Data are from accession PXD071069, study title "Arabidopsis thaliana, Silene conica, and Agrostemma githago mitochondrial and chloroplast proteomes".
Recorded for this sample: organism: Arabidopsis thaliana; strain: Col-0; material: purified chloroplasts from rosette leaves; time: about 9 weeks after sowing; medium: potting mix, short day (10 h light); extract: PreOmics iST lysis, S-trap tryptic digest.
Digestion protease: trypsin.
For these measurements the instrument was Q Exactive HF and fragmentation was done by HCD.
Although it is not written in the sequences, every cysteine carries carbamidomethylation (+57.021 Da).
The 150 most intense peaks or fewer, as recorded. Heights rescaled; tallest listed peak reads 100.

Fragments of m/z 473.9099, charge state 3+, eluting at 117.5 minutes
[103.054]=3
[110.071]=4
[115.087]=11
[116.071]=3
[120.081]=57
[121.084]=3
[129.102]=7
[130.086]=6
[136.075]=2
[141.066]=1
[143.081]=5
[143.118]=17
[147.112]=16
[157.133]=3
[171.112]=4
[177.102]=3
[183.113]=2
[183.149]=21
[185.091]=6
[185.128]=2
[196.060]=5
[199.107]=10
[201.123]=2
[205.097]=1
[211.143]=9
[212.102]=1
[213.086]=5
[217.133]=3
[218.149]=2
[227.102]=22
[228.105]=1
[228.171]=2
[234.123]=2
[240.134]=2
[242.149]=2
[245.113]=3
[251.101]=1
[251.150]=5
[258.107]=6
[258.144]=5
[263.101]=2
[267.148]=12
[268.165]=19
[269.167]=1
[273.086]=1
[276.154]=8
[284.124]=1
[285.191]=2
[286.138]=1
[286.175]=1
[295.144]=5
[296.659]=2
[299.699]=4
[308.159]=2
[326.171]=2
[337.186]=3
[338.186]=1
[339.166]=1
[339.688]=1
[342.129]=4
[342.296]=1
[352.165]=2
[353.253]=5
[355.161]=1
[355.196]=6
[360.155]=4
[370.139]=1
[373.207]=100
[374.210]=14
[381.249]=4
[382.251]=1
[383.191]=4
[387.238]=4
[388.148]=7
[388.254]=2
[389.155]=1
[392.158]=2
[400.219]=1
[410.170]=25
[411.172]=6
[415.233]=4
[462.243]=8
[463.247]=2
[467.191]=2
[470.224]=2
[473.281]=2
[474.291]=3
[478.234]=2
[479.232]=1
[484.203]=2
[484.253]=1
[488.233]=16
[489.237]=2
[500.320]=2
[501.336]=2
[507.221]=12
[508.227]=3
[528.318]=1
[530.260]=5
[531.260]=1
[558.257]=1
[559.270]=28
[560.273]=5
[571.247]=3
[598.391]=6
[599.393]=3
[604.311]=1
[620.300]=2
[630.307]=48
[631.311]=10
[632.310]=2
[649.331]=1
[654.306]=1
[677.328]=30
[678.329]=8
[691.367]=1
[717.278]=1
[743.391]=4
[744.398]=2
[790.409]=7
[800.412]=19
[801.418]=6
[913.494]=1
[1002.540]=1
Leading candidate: FFDPLGLAADPEK (near certain, 99%)
Elemental formula: C67H98N14O20
Precursor error: -0.2 ppm
Matched intensity: 81%
Bond coverage: 11 of 12
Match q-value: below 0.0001
Stretches of unproven order: none
Peaks accounted for:
y3: 373.207
immonium F: 120.081
y6: 630.307
b6: 677.328
y5: 559.270
b3: 410.170
internal PE: 227.102
internal PL-CO: 183.149
internal PLG: 268.165
y8: 800.412
internal LG-CO: 143.118
y4: 488.233
y1: 147.112
y3 isotope: 374.210
a2: 267.148
b4: 507.221
internal AA-CO: 115.087
y6 isotope: 631.311
internal PE-CO: 199.107
internal PL: 211.143
b6 isotope: 678.329
y2: 276.154
y1-H2O: 129.102
b7: 790.409
y3-H2O: 355.196
y8 isotope: 801.418
b3 isotope: 411.172
internal AAD: 258.107
y1-NH3: 130.086
internal DP-CO: 185.091
b2: 295.144
internal DP: 213.086
internal AA: 143.081
y5 isotope: 560.273
y2-H2O: 258.144
internal DPLG: 383.191
internal DPE: 342.129
internal FDP: 360.155
y7: 743.391
internal PLGL: 381.249
internal LG: 171.112
internal LA-CO: 157.133
b4 isotope: 508.227
immonium F isotope: 121.084
internal LA: 185.128
internal GLA: 242.149
internal DPL: 326.171
internal FD: 263.101
y4 isotope: 489.237
y4-H2O: 470.224
b3-H2O: 392.158
y7 isotope: 744.398
b5: 620.300
y6 2nd isotope: 632.310
internal PE isotope: 228.105
a6: 649.331
y9: 913.494
internal AADP: 355.161
internal PLG isotope: 269.167
internal ADP: 284.124
internal PLGL isotope: 382.251